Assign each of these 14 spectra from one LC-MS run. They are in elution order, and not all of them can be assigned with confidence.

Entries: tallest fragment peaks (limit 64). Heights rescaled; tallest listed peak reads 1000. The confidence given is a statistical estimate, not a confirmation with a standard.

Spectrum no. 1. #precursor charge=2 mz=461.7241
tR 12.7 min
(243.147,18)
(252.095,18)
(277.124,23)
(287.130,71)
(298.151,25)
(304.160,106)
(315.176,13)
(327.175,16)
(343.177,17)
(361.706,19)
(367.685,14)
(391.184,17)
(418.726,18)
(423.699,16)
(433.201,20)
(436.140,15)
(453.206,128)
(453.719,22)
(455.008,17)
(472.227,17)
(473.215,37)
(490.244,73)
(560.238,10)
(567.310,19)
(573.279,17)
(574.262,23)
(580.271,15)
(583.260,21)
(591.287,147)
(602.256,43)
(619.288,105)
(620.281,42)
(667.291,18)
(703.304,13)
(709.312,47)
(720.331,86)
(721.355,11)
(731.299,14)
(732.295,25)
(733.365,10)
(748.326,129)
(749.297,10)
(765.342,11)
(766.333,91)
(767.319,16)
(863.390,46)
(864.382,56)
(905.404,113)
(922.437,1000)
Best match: no peptide assigned

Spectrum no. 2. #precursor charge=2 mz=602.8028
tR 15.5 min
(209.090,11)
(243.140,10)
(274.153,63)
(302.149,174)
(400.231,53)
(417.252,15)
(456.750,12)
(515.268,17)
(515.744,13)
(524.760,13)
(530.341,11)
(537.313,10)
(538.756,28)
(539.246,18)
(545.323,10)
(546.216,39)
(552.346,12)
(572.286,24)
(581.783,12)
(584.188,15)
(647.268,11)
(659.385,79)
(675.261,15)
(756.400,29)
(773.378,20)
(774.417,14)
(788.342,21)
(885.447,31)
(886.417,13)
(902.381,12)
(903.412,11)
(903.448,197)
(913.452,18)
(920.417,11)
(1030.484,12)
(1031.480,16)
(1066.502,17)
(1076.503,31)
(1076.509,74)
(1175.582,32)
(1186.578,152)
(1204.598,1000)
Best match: no reliable match

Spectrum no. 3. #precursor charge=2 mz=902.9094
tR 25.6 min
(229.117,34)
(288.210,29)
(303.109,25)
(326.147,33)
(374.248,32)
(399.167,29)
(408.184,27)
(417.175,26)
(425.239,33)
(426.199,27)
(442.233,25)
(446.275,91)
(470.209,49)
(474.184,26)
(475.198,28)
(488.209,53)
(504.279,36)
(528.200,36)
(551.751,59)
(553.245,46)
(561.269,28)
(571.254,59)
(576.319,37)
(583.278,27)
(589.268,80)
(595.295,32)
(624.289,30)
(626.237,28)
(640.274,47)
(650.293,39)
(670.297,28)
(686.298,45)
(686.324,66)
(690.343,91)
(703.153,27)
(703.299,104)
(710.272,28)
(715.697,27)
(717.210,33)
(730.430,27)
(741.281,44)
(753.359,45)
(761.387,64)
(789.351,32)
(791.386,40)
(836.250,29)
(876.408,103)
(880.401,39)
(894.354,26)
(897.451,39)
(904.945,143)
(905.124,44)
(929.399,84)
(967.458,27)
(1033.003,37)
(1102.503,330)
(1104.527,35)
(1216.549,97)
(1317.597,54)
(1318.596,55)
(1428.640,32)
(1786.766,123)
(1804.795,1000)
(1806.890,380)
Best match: not identified

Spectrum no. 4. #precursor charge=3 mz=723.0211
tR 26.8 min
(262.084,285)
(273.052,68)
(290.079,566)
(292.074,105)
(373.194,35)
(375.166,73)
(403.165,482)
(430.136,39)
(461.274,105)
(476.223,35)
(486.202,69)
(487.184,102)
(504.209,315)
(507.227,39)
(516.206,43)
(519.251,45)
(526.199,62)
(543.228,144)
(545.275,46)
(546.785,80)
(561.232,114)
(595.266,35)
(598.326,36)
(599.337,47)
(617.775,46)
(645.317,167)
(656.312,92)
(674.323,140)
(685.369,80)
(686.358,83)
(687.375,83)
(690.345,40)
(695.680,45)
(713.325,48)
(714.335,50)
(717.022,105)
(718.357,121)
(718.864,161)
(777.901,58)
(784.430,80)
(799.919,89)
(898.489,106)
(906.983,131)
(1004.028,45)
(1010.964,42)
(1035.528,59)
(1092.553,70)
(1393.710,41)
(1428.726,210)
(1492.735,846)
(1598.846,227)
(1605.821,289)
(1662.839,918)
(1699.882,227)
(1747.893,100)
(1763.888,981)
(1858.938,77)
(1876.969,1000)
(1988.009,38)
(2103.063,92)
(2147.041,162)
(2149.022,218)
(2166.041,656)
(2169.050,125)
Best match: C(+57.02)ELTGIGPM(+15.99)VGHNVSHSNIK selected as M+1, very likely
Modified residues: carbamidomethylation on C1 and oxidation on M9 | Share of listed intensity explained: 80%
Peak identities: 1876.969 y18, 1763.888 y17, 1662.839 y16, 1492.735 y14, 2166.041 prec, 290.079 b2, 403.165 b3, 504.209 b4, 1605.821 y15, 262.084 a2, 1699.882 y17-CH4SO, 1598.846 y16-CH4SO, 1428.726 y14-CH4SO, 718.864 y13^2+ isotope, 543.228 b5-H2O, 674.323 b6, 718.357 y13^2+, 561.232 b5, 898.489 y8, 461.274 y4, 717.022 prec-NH3^3+, 656.312 b6-H2O, 686.358 y13-CH4SO^2+, 685.369 y6, 784.430 y7, 546.785 y10^2+, 1858.938 y18-H2O, 375.166 a3, 1092.553 y10, 486.202 b4-H2O, 1035.528 y9, 713.325 b7-H2O, 1988.009 y19-H2O, 598.326 y5

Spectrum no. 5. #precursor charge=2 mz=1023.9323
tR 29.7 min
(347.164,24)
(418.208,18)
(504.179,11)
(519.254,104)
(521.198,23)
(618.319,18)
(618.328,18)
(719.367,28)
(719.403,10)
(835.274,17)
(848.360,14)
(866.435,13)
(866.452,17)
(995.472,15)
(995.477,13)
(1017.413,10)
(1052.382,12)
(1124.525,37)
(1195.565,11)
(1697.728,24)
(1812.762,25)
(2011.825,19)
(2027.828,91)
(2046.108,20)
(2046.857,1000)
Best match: unassigned

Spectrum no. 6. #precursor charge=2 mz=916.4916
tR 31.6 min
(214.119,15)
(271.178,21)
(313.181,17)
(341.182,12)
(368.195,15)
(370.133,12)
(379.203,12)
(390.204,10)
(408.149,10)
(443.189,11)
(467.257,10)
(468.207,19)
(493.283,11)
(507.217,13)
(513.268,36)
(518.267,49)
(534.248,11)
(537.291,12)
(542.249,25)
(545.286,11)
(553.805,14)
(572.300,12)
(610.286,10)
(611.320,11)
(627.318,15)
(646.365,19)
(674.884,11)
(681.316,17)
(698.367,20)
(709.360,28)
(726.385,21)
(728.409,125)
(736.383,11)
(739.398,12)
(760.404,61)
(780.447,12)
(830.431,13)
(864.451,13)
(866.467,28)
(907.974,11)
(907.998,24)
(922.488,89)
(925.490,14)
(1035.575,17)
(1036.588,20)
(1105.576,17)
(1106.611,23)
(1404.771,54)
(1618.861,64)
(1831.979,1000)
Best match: unidentified

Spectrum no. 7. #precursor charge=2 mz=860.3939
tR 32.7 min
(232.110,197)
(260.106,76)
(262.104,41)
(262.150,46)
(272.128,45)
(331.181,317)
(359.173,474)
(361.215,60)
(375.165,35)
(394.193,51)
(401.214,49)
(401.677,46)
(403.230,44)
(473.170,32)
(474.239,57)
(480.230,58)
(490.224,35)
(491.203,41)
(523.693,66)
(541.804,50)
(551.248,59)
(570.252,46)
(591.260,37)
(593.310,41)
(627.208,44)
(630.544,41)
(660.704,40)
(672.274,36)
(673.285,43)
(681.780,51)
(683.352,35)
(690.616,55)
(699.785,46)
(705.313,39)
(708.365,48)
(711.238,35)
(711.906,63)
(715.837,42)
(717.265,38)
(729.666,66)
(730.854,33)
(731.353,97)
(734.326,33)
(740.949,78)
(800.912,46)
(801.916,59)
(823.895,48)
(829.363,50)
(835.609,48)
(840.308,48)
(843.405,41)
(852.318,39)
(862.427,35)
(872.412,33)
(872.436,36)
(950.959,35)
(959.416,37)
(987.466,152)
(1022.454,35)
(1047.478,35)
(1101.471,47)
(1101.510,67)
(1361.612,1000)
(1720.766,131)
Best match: unidentified

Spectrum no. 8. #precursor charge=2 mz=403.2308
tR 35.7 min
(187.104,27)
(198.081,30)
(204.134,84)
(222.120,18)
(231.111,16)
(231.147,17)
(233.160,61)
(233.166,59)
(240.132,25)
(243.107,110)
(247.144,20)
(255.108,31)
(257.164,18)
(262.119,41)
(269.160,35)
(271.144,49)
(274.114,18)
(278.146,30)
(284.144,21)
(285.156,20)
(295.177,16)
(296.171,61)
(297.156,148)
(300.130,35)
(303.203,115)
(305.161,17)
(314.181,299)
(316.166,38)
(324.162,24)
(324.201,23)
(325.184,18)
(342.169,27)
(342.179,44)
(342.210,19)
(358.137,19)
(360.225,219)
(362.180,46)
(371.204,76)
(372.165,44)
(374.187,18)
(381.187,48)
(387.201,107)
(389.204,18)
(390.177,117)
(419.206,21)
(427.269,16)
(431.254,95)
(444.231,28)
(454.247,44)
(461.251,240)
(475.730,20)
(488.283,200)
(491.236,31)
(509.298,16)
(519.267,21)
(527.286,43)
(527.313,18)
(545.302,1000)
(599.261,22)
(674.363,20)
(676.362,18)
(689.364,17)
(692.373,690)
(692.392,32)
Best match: no reliable match

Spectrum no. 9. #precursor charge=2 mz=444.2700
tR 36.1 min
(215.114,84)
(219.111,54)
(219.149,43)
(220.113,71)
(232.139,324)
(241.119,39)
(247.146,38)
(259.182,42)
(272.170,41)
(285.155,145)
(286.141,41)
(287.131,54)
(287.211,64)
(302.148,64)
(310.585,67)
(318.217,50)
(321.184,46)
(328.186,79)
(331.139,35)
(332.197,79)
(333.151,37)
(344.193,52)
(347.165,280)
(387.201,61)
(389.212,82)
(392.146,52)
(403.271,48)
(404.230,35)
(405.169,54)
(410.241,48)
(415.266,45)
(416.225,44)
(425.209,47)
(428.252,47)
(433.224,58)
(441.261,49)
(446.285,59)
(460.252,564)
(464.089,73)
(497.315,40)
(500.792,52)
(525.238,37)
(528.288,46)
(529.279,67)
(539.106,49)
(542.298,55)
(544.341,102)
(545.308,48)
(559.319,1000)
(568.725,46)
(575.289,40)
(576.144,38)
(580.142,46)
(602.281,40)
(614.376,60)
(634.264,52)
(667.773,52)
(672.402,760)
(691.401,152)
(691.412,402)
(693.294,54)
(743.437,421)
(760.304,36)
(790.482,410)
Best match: no confident match

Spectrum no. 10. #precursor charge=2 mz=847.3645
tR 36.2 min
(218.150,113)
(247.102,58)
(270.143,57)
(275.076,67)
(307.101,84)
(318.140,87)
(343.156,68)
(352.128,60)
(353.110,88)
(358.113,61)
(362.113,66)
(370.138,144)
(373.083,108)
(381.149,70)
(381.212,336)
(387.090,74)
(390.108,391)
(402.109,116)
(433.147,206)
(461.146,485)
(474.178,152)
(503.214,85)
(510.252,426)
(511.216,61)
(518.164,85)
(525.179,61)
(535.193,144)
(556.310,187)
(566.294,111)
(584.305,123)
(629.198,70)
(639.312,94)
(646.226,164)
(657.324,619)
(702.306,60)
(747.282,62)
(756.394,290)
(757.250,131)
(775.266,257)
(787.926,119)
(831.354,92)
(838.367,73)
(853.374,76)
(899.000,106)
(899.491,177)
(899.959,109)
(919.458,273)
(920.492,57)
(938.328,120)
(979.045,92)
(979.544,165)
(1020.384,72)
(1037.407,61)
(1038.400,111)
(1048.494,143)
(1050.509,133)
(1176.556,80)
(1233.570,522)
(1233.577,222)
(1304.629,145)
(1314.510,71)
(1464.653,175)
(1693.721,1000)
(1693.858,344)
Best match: no reliable match

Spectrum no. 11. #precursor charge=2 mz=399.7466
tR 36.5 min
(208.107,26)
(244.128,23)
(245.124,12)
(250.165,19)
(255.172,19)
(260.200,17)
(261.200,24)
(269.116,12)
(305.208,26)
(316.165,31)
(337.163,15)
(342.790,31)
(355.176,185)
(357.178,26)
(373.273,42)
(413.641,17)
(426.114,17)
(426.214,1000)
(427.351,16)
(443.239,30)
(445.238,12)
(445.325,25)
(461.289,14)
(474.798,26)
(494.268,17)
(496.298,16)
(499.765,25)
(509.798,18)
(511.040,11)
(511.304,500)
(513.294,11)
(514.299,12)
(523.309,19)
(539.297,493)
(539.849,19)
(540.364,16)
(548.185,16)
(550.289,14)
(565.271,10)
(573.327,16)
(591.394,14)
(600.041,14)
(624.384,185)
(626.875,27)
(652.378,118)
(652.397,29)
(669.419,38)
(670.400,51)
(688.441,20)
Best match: unidentified

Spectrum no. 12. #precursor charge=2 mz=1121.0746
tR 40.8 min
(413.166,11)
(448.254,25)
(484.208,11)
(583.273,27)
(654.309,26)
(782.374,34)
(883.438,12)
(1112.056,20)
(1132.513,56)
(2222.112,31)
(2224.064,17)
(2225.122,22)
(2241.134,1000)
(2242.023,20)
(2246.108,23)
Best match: not identified

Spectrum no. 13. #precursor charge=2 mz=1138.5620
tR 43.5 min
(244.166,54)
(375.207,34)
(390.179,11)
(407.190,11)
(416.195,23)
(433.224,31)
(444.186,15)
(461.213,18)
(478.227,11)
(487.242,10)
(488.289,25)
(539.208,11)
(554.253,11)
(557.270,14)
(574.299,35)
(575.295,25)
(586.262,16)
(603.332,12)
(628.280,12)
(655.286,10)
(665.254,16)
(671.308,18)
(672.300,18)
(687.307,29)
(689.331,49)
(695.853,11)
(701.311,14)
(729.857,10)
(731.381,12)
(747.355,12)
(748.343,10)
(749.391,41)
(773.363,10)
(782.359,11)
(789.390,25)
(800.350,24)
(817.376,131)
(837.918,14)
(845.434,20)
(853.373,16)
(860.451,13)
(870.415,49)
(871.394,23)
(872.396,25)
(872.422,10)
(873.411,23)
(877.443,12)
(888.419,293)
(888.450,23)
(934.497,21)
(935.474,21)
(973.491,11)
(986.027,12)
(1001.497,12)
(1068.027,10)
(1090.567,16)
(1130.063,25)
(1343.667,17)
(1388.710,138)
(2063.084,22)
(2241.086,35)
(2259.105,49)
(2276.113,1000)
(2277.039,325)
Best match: unassigned

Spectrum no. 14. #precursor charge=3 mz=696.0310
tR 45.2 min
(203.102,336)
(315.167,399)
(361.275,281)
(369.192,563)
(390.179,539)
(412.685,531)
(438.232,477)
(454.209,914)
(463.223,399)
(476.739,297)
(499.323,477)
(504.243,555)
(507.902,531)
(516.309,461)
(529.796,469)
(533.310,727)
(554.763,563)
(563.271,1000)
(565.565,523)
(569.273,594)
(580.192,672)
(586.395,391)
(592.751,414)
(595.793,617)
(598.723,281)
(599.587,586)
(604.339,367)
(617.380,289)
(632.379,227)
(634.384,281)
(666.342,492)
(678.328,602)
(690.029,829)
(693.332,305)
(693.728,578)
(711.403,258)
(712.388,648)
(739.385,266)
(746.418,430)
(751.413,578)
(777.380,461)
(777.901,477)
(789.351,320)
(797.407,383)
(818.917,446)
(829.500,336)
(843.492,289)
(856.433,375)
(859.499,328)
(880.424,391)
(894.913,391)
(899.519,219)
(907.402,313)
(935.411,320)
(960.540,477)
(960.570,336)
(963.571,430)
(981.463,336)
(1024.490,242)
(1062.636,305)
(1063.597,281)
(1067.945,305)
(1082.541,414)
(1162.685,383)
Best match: unknown
Some peaks fit a peptide that may have been co-isolated: MAGHLGQETVTTLNVTVWK [z=3] - 533.310 y4, 632.379 y5, 746.418 y6, 859.499 y7, 1024.490 b10

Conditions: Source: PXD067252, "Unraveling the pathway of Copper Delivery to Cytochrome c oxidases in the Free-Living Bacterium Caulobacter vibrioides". Species: Caulobacter vibrioides NA1000. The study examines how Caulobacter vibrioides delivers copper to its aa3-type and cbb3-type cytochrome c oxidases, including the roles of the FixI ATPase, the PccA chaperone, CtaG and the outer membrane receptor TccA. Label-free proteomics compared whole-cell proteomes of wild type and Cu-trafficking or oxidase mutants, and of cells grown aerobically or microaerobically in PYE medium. Experimental condition: strain: NA1000; material: whole cells. The protease here was trypsin. What were the spectra measured on? timsTOF Pro.